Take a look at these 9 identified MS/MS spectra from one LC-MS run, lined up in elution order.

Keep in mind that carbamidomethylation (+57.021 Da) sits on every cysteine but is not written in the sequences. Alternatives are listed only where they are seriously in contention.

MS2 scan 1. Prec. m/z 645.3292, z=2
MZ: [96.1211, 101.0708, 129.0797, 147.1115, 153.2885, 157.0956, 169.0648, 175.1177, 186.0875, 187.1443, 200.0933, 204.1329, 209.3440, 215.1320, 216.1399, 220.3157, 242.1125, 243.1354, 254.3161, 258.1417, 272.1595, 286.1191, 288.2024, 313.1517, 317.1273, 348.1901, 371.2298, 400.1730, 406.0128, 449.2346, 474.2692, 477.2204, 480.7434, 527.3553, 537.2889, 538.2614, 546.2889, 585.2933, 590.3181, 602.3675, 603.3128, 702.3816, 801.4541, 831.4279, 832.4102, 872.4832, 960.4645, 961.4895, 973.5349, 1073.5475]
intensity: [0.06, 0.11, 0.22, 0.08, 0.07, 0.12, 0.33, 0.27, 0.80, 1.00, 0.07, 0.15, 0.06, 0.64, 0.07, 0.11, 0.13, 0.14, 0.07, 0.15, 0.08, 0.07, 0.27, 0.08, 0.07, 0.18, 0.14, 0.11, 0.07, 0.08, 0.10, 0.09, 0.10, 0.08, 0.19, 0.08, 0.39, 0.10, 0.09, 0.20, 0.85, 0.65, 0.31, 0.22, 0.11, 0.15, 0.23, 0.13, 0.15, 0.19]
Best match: GQMTAVVGPTGSGK
Estimated confidence: secure, 99%
Calculated monoisotopic mass: 1288.6445 Da | Intensity explained: 43% | Source protein: ABC transporter, ATP-binding/permease protein (SP_2073, A0A0H2US37) | Residues: 375-388 | Organism: Streptococcus pneumoniae
Peak identities: y7 at 603.3128 | b2 at 186.0875 | y8 at 702.3816 | y6 at 546.2889 | y9 at 801.4541 | y4 at 348.1901 | y11 at 973.5349 | y10 at 872.4832 | y2 at 204.1329 | internal TAVV at 371.2298 | imm(Q) at 101.0708 | y7-H2O at 585.2933 | y5 at 449.2346 | y1 at 147.1115 | internal GPTG at 313.1517 | internal TAV at 272.1595 | b3 at 317.1273

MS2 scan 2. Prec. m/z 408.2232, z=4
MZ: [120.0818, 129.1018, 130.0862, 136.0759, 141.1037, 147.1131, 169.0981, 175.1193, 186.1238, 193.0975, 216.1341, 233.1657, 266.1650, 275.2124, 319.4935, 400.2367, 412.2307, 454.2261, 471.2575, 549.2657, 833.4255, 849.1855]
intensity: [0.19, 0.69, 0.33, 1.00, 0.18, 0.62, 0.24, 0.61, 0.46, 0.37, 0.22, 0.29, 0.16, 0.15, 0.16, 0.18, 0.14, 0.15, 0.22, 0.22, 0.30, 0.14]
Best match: SKSPALNVGYNSHKK
Estimated confidence: probable, 90%
Calculated monoisotopic mass: 1628.8635 Da | Intensity explained: 58% | Source protein: Small ribosomal subunit protein uS12 (rpsL, P0A4A7) | Residues: 19-33 | Organism: Streptococcus pneumoniae
Peak identities: imm(Y) at 136.0759 | y1-H2O at 129.1018 | y1 at 147.1131 | y1-NH3 at 130.0862 | y7 at 833.4255 | internal PA at 169.0981 | b2 at 216.1341 | b5 at 471.2575 | internal PA-CO at 141.1037 | y2 at 275.2124 | b5-NH3 at 454.2261

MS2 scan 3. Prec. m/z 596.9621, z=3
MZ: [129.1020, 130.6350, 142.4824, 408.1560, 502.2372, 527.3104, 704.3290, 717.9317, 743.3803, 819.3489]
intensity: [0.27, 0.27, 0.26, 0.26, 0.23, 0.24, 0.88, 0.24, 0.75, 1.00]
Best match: KIEGVSEVQDGGANTER
Estimated confidence: probable, 90%
Calculated monoisotopic mass: 1787.8650 Da | Intensity explained: 65% | Source protein: Cell division protein FtsX (ftsX, Q8DQH3) | Residues: 156-172 | Organism: Streptococcus pneumoniae
Peak identities: y8 at 819.3489 | y7 at 704.3290 | b7 at 743.3803 | b5 at 527.3104

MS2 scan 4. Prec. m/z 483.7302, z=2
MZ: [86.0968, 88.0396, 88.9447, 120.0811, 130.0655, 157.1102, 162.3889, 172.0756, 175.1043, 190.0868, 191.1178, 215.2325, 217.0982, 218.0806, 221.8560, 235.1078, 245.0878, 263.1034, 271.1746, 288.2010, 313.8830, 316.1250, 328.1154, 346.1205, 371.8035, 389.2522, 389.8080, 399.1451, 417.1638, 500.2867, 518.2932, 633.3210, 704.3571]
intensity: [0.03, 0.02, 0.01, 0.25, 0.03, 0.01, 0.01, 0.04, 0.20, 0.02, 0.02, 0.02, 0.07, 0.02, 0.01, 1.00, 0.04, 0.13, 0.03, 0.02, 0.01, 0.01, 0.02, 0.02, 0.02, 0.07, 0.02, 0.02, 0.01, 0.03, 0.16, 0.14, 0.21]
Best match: DFADETIR
Estimated confidence: secure, 99%
Calculated monoisotopic mass: 965.4454 Da | Intensity explained: 78% | Source protein: DEAD-box ATP-dependent RNA helicase CshA (cshA, P0A4D7) | Residues: 388-395 | Organism: Streptococcus pneumoniae
Peak identities: a2 at 235.1078 | imm(F) at 120.0811 | y6 at 704.3571 | y4 at 518.2932 | y5 at 633.3210 | b2 at 263.1034 | y3 at 389.2522 | y4-H2O at 500.2867 | y2-NH3 at 271.1746 | imm(L/I) at 86.0968 | y2 at 288.2010 | a1 at 88.0396 | internal ADET at 417.1638 | b3-H2O at 316.1250 | y1-H2O at 157.1102

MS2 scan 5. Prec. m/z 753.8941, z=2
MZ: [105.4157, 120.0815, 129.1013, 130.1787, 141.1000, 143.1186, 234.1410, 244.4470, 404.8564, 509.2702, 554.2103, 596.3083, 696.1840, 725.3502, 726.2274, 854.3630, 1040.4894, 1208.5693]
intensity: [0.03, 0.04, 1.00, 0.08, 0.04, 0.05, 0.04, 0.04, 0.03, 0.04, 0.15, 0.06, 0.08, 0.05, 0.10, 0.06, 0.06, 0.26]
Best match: GLKPASVEESFQSK
Estimated confidence: probable, 90%
Calculated monoisotopic mass: 1505.7726 Da | Intensity explained: 72% | Source protein: DEAD-box ATP-dependent RNA helicase CshA (cshA, P0A4D7) | Residues: 364-377 | Organism: Streptococcus pneumoniae
Peak identities: y1-H2O at 129.1013 | y11 at 1208.5693 | y5 at 596.3083 | y9 at 1040.4894 | a2 at 143.1186 | y6 at 725.3502 | y4 at 509.2702 | y2 at 234.1410 | imm(F) at 120.0815

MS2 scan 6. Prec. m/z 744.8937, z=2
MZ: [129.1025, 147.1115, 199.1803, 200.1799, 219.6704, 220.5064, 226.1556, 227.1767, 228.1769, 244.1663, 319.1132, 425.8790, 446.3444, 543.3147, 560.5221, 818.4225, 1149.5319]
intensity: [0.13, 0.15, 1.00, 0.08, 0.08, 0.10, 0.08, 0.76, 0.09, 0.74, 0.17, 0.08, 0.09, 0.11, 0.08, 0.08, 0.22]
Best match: ILISDESTSALDPK
Estimated confidence: probable, 90%
Calculated monoisotopic mass: 1487.7719 Da | Intensity explained: 81% | Source protein: Methionine import ATP-binding protein MetN (metN, Q97T09) | Residues: 169-182 | Organism: Streptococcus pneumoniae
Peak identities: a2 at 199.1803 | b2 at 227.1767 | y2 at 244.1663 | y11 at 1149.5319 | y1 at 147.1115 | y1-H2O at 129.1025 | y5 at 543.3147 | y8 at 818.4225 | y2-H2O at 226.1556

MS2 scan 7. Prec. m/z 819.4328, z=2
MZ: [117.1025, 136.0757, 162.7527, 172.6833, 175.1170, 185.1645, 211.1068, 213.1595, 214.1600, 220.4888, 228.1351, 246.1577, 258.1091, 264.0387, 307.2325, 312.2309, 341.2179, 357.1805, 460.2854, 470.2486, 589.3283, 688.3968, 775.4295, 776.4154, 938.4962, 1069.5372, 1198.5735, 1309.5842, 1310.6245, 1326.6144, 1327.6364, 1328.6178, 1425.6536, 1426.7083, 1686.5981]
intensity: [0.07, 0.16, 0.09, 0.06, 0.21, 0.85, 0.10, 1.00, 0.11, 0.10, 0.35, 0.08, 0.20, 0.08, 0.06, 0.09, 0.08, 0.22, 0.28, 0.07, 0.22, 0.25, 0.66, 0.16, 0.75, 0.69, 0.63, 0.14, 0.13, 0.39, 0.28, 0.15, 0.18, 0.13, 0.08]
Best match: VLVQEMYSVETLAR
Estimated confidence: secure, 99%
Calculated monoisotopic mass: 1636.8494 Da | Intensity explained: 77% | Source protein: Probable cation-transporting ATPase exp7 (exp7, P35597) | Residues: 278-291 | Organism: Streptococcus pneumoniae
Peak identities: b2 at 213.1595 | a2 at 185.1645 | y8 at 938.4962 | y9 at 1069.5372 | y7 at 775.4295 | y10 at 1198.5735 | y11 at 1326.6144 | internal VQ at 228.1351 | y4 at 460.2854 | y6 at 688.3968 | y5 at 589.3283 | y1 at 175.1170 | internal QE at 258.1091 | imm(Y) at 136.0757 | y11-NH3 at 1309.5842 | b3 at 312.2309 | y2 at 246.1577 | internal LVQ at 341.2179

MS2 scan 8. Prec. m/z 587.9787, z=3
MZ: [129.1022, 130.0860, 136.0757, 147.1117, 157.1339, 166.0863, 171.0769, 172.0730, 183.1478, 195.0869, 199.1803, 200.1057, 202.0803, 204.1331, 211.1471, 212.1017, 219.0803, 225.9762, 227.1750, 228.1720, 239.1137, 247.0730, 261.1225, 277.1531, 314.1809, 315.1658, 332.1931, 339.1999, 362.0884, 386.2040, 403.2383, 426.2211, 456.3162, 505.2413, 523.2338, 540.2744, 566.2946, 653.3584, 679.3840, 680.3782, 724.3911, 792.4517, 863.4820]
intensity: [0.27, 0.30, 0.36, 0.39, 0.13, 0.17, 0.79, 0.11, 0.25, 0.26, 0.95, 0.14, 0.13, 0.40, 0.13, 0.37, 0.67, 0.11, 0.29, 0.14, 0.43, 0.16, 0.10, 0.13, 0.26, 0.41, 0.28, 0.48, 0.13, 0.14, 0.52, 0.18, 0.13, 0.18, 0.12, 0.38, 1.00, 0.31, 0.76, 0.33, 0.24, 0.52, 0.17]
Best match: DMPLQSNIAILYAQGK
Estimated confidence: secure, 99%
Calculated monoisotopic mass: 1760.9131 Da | Intensity explained: 64% | Source protein: Endolytic murein transglycosylase (mltG, Q8CYJ8) | Residues: 449-464 | Organism: Streptococcus pneumoniae
Peak identities: y5 at 566.2946 | internal IL-CO at 199.1803 | y6 at 679.3840 | a2 at 219.0803 | y7 at 792.4517 | internal PLQ at 339.1999 | y3-NH3 at 315.1658 | y2 at 204.1331 | y1 at 147.1117 | internal PLQSN at 540.2744 | imm(Y) at 136.0757 | y12 2+ at 653.3584 | y1-NH3 at 130.0860 | internal IL at 227.1750 | y3 at 332.1931 | y1-H2O at 129.1022 | y3-H2O at 314.1809 | y8 at 863.4820 | b2 at 247.0730 | y4-NH3 at 386.2040 | internal SN at 202.0803 | internal LY at 277.1531

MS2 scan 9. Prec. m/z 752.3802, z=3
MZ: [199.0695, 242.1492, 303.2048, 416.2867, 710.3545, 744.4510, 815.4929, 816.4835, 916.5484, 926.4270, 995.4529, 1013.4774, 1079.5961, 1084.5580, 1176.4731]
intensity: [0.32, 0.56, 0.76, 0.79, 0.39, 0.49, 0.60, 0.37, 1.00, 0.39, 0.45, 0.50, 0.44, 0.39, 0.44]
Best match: KATFDFSESYYTANTILGVK
Estimated confidence: probable, 90%
Calculated monoisotopic mass: 2254.1158 Da | Intensity explained: 74% | Source protein: Amino acid ABC transporter, amino acid-binding protein/permease protein (SP_1241, A0A0H2UQ91) | Residues: 341-360 | Organism: Streptococcus pneumoniae
Peak identities: y9 at 916.5484 | y4 at 416.2867 | y3 at 303.2048 | y8 at 815.4929 | b9 at 1013.4774 | y7 at 744.4510 | b9-H2O at 995.4529 | y10 at 1079.5961 | b8 at 926.4270 | b6 at 710.3545

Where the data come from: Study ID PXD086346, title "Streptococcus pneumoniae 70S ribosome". The sample material stems from Streptococcus pneumoniae TIGR4. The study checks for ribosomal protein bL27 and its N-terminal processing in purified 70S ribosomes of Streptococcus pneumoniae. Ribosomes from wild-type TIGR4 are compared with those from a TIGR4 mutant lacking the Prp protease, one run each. Sample details: strain: TIGR4; material: purified 70S ribosome; genotype: wild type; extract: in-gel trypsin digest, three gel slices. Proteins were digested with trypsin. Spectra from Q Exactive HF.